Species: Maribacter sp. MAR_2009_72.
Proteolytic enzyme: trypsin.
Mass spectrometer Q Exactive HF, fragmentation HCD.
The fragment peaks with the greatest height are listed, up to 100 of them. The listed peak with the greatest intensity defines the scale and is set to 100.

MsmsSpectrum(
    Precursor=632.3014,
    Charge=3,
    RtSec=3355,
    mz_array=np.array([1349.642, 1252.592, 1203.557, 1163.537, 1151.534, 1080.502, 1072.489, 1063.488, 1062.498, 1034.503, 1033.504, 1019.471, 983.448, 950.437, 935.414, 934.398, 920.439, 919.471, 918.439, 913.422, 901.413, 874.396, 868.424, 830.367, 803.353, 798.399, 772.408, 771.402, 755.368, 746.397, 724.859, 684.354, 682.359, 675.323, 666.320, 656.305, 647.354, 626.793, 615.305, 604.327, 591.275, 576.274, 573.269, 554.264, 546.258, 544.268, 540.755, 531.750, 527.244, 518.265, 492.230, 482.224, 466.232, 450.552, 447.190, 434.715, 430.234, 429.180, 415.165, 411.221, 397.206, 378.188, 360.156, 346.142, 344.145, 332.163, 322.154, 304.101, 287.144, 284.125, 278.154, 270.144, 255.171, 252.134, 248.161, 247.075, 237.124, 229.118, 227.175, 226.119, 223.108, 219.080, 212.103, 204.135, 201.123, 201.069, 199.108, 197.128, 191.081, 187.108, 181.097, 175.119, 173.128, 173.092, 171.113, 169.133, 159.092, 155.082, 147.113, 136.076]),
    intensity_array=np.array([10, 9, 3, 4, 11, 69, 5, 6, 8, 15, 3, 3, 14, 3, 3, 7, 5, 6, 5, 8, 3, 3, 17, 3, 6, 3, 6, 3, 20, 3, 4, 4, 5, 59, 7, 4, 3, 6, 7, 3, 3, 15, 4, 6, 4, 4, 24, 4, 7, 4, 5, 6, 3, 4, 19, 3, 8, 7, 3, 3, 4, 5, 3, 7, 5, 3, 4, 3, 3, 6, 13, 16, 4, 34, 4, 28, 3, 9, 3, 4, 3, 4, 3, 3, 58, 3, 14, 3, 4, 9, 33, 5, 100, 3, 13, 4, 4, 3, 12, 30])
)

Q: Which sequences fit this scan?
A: {"SLMDVPTAPN(deam)GEKFEMK": "almost certain"}

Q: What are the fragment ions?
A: 147.113 = y1; 155.082 = internal-TA-H2O; 169.133 = internal-VP-CO; 171.113 = internal-PT-CO; 173.092 = internal-TA; 173.128 = a2; 181.097 = internal-PT-H2O; 197.128 = internal-VP; 199.108 = internal-PT; 201.123 = b2; 219.080 = internal-MD-CO; 247.075 = internal-MD; 252.134 = internal-PTA-H2O; 270.144 = internal-PTA; 278.154 = y2; 284.125 = internal-APN(deam); 332.163 = b3; 346.142 = internal-MDV; 360.156 = internal-LMD; 429.180 = b4-H2O; 434.715 = y7^2; 447.190 = b4; 482.224 = internal-PTAPN(deam); 492.230 = y8^2; 518.265 = a5; 527.244 = internal-PN(deam)GEK; 531.750 = y9-H2O^2; 540.755 = y9^2; 546.258 = b5; 554.264 = y4; 576.274 = y10^2; 626.793 = y11^2; 666.320 = y12-H2O^2; 675.323 = y12^2; 682.359 = y5; 724.859 = y13^2; 868.424 = y7; 983.448 = y8; 1062.498 = y9-H2O; 1080.502 = y9; 1151.534 = y10; 1252.592 = y11; 1349.642 = y12

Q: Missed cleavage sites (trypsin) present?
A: The enzyme failed to cut after K13, giving a count of 1.